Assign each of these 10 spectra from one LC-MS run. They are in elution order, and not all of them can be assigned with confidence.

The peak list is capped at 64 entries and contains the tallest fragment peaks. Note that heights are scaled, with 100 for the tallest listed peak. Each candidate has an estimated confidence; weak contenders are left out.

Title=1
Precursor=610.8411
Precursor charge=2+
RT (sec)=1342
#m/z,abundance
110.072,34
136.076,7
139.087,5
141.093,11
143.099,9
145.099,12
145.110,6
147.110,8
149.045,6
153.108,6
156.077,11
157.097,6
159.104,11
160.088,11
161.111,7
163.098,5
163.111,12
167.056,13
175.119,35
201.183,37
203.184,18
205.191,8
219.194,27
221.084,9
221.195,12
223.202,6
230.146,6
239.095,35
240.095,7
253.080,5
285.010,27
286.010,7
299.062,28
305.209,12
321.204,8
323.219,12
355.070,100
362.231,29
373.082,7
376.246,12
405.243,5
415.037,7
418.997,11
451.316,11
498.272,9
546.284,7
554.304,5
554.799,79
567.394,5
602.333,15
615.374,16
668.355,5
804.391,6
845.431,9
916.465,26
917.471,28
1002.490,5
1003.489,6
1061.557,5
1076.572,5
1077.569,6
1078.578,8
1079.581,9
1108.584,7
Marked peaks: no ion series assigned
Best match: no peptide assigned

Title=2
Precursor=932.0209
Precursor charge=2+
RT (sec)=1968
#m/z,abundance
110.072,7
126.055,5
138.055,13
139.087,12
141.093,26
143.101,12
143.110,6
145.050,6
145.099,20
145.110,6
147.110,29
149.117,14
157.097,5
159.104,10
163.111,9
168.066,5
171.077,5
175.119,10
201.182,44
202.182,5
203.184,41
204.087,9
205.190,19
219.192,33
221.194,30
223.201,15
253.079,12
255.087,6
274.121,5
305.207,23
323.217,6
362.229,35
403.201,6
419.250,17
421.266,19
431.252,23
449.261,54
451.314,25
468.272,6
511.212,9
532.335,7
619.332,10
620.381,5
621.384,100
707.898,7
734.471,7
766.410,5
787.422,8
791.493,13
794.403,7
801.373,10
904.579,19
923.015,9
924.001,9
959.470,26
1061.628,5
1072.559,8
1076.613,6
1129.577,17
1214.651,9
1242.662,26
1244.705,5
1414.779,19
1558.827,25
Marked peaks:
y1 451.314
y3 621.384
y4 734.471
y5 791.493
y6 904.579
y8 1076.613
y10 1244.705
y12 1414.779
y12 2+ 707.898
b1 362.229
b2 449.261
b4 619.332
b6 787.422
b8 959.470
b9 1072.559
b10 1129.577
b11 1242.662
b2-H2O 431.252
a2 421.266
parent-H2O 2+ 923.015
int(P(+15.99)G) 171.077
int(P(+15.99)GPAGD) 511.212
Best match: (+304.21)-GSP(+15.99)GPAGDLGLP(+15.99)GK(+304.21) (75%)

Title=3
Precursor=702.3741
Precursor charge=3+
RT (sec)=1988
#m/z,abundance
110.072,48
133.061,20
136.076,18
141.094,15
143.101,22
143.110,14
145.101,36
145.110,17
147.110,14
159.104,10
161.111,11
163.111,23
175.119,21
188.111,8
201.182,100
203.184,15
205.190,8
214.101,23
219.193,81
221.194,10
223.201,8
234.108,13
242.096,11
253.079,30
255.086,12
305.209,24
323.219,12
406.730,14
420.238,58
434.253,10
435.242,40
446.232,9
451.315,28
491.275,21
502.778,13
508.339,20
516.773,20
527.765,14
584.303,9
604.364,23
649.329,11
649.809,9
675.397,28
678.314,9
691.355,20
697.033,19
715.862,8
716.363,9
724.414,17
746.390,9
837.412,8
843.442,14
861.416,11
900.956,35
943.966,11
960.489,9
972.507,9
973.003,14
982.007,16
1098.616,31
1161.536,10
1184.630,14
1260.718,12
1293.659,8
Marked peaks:
y1 451.315
y2 508.339
y4 724.414
y5 861.416
y6 960.489
y9 1293.659
y10 2+ 715.862
y13 2+ 843.442
b1 420.238
b2 491.275
b3 604.364
b4 675.397
b5 2+ 406.730
b6 2+ 435.242
b7 2+ 516.773
b10 2+ 691.355
imm. H 110.072
imm. Y 136.076
cleaved tag 305.209
y10 2+ isotope 716.363
Best match: (+304.21)-DAIAHGYIVDSEGK(+304.21), carrying a sodium ion in place of a proton (+21.982 Da) at an undetermined site (90%)

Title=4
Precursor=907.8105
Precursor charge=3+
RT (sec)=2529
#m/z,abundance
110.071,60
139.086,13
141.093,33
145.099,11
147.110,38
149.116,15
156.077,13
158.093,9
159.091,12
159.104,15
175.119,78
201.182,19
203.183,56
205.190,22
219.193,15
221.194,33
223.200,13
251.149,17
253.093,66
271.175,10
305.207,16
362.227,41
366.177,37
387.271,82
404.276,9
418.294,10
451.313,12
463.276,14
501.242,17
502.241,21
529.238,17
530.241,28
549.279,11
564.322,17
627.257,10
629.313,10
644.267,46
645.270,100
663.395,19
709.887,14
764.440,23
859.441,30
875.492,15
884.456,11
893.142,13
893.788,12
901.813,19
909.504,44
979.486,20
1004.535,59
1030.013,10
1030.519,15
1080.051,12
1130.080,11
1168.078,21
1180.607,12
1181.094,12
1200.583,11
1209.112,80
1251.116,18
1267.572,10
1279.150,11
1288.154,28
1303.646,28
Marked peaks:
y1 175.119
y3 387.271
y10 1004.535
y13 1303.646
y19 2+ 979.486
y20 2+ 1030.013
y22 2+ 1130.080
b2 463.276
b3 564.322
b4 663.395
b5 764.440
b11 2+ 709.887
b14 2+ 859.441
b21 2+ 1168.078
y1-NH3 158.093
y2-NH3 271.175
imm. W 159.091
y20 2+ isotope 1030.519
Best match: (+304.21)-GTTVTPTGWGRPSDSASGISDVLR (90%)

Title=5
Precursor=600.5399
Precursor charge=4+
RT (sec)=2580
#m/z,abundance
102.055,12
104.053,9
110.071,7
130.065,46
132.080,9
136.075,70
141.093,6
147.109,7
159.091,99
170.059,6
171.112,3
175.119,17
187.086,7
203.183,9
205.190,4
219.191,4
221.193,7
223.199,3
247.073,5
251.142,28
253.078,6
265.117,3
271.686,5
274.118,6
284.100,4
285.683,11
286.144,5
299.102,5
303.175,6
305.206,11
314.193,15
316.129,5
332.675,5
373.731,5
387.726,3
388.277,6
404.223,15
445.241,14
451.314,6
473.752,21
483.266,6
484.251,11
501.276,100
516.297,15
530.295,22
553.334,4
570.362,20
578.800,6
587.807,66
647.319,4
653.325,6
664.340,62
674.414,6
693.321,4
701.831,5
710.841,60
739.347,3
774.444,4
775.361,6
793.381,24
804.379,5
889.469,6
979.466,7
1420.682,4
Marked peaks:
y1 175.119
y2 303.175
y3 404.223
y4 501.276
y4 2+ 251.142
y5 664.340
y5 2+ 332.675
y6 793.381
y7 979.466
b2 570.362
b2 2+ 285.683
b3 2+ 314.193
b4 774.444
b4 2+ 387.726
b5 889.469
b5 2+ 445.241
b6 2+ 473.752
b7 2+ 530.295
b8 2+ 587.807
b9 2+ 653.325
b10 1420.682
b10 2+ 710.841
y2-NH3 286.144
y4-H2O 483.266
y4-NH3 484.251
y5-NH3 647.319
y6-H2O 775.361
b2-NH3 553.334
b8-H2O 2+ 578.800
b10-H2O 2+ 701.831
int(GL) 171.112
int(DM) 247.073
int(WE) 316.129
imm. E 102.055
imm. M 104.053
imm. H 110.071
imm. Y 136.075
imm. W 159.091
Best match: K(+304.21)HGFDGLDMDWEYPTQR (60%) / (+304.21)-KHGFDGLDMDWEYPTQR (35%)
Localization is not certain.

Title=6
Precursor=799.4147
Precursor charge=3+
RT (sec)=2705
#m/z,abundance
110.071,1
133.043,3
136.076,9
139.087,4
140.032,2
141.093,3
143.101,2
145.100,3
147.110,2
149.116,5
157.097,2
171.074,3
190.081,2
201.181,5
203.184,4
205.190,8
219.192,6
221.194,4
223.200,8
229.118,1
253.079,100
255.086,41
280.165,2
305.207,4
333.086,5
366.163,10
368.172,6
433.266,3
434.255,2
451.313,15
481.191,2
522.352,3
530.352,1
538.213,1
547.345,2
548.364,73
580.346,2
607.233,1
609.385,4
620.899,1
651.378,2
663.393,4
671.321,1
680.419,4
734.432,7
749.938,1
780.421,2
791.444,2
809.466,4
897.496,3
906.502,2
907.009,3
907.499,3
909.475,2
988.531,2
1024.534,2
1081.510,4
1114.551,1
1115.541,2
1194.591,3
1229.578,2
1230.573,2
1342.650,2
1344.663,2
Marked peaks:
y1 451.313
y2 522.352
y3 609.385
y4 680.419
y5 809.466
b1 433.266
b2 580.346
b3 651.378
b4 780.421
b5 909.475
b7 1081.510
b8 1194.591
y4-NH3 663.393
y5-H2O 791.444
Best match: (+304.21)-QFAEEN(+0.98)GLM(+15.99)FVEASAK(+304.21) (85%)

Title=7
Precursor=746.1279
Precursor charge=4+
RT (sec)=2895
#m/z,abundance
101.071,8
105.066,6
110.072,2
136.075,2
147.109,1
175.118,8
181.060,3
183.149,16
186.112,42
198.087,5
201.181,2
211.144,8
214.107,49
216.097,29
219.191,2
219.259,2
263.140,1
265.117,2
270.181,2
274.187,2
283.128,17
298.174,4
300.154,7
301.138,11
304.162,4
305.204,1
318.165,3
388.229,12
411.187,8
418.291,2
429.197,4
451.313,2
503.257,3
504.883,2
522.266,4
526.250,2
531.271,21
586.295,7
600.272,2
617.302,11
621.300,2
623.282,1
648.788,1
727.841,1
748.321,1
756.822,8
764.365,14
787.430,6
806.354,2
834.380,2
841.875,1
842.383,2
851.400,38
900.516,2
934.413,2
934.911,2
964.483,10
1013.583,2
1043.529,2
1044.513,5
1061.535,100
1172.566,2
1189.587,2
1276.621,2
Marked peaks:
y1 175.118
y2 304.162
y7 787.430
y8 900.516
y9 1013.583
y23 2+ 1189.587
b9 2+ 648.788
b11 2+ 756.822
b11 3+ 504.883
b12 2+ 806.354
b13 2+ 841.875
b15 2+ 934.413
b15 3+ 623.282
b11-NH3 2+ 748.321
imm. Q 101.071
imm. H 110.072
b13 2+ isotope 842.383
b15 2+ isotope 934.911
Best match: (+304.21)-HC(+57.02)HEEGAGNTDVAQGVLLGLVVDER with an M+2 precursor (90%)

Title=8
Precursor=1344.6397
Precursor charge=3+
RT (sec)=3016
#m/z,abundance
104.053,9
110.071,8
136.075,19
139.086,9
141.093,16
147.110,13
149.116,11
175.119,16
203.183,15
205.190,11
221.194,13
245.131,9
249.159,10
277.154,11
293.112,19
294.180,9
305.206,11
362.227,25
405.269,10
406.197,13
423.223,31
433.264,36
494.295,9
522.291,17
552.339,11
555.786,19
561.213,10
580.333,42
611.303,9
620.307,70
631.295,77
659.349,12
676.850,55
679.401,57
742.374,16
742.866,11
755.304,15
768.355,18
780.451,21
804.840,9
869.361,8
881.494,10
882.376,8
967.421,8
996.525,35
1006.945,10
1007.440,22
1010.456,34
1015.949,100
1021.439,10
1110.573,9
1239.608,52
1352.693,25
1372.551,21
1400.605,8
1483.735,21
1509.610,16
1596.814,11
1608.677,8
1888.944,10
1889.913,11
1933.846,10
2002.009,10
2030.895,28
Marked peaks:
y1 175.119
y5 631.295
y6 768.355
y8 1010.456
y11 1372.551
y12 1509.610
y12 2+ 755.304
y13 1608.677
y13 2+ 804.840
y14 2+ 869.361
y16 1933.846
y16 2+ 967.421
y17 2030.895
y17 2+ 1015.949
b1 362.227
b2 433.264
b3 580.333
b4 679.401
b5 780.451
b6 881.494
b7 996.525
b9 1110.573
b10 1239.608
b11 1352.693
b12 1483.735
b13 1596.814
b15 1888.944
b16 2002.009
y17-H2O 2+ 1006.945
y17-NH3 2+ 1007.440
a2 405.269
a3 552.339
int(LM) 245.131
int(LY-CO) 249.159
int(LY) 277.154
int(YE) 293.112
int(PPV) 294.180
int(LYE) 406.197
int(PPVE) 423.223
int(PPVEV) 522.291
int(PPVEVH) 659.349
imm. M 104.053
imm. H 110.071
imm. Y 136.075
Best match: (+304.21)-GAFVTTDGGELMLYELPPVEVHSC(+57.02)DQNHPC(+57.02)QAR (99%)

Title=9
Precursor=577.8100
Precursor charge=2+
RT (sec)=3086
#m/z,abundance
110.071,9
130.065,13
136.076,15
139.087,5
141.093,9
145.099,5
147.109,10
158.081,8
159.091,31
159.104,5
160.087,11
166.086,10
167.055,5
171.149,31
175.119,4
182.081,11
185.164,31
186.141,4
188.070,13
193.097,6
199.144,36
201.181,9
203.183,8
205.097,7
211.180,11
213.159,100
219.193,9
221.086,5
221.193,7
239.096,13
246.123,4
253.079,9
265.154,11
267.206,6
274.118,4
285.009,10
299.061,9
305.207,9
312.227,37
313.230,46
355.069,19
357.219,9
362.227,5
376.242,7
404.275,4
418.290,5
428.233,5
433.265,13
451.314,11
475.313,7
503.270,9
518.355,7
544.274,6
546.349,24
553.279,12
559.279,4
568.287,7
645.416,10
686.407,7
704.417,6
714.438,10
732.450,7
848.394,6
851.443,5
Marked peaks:
y1 205.097
b1 362.227
b2 475.313
b3 546.349
b5 704.417
b6 851.443
b5-H2O 686.407
a3 518.355
imm. W 159.091
cleaved tag 305.207
Best match: (+304.21)-GLAGTM(+15.99)VW (80%)

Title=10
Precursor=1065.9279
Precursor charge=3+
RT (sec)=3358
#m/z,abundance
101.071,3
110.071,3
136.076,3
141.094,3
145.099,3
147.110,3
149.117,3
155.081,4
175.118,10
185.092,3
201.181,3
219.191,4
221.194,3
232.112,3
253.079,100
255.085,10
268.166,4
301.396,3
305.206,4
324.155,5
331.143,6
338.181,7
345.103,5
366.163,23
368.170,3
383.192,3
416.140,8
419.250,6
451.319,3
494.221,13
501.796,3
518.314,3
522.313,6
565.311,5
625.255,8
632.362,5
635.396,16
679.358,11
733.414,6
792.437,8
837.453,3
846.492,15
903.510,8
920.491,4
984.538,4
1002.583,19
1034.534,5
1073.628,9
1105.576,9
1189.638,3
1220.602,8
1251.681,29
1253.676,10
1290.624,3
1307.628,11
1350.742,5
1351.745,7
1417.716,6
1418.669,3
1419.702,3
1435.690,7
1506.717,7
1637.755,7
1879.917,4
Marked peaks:
y1 175.118
y4 522.313
y5 635.396
y7 837.453
y8 984.538
y11 1251.681
y12 1350.742
b1 419.250
b2 518.314
b3 632.362
b4 733.414
b5 846.492
b6 903.510
b7 1002.583
b8 1073.628
b11 1417.716
int(PGI) 268.166
int(NN(+0.98)D) 345.103
int(ANN(+0.98)D) 416.140
imm. H 110.071
y12 isotope 1351.745
Best match: (+304.21)-NVNTIGVANN(+0.98)DITTIVPGIFSDLPHLR (40%) / (+304.21)-NVNTIGVANNDITTIVPGIFSDLPHLR with an M+1 precursor (25%) / (+304.21)-NVNTIGVAN(+0.98)NDITTIVPGIFSDLPHLR (25%)
Deamidation and a 13C precursor both add about 1 Da.

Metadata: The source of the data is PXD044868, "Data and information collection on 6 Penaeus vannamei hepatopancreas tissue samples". The origin of the sample is Penaeus vannamei. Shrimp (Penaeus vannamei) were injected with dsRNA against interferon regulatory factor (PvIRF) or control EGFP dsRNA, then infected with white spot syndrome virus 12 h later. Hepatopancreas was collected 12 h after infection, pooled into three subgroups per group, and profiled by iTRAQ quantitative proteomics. The protease here was trypsin. Note that the instrument was Q Exactive HF.